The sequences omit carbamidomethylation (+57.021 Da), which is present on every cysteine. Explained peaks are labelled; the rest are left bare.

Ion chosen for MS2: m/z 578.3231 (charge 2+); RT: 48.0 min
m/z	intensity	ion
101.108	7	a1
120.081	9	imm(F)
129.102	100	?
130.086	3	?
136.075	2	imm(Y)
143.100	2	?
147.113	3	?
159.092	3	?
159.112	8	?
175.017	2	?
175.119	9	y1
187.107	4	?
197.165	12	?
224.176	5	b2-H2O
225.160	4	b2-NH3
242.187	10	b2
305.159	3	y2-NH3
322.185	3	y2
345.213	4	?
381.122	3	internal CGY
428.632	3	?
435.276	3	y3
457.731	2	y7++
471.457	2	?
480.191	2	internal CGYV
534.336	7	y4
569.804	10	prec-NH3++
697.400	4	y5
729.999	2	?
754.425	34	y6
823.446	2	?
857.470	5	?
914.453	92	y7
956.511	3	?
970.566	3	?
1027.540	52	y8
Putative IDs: {"KLCGYVIFR": "almost certain, 99%"}
Chemical formula: C54H86N14O12S; Calculated monoisotopic mass: 1154.6270 Da; Intensity explained: 62%; Species: Homo sapiens; Precursor neutral mass: 1154.632 Da

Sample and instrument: Organism: Homo sapiens. The sample: strain: SUP-B15; material: cells; extract: HLA class I bound peptides (immunoprecipitation); method: Q Exactive. Ion dissociation was performed by HCD.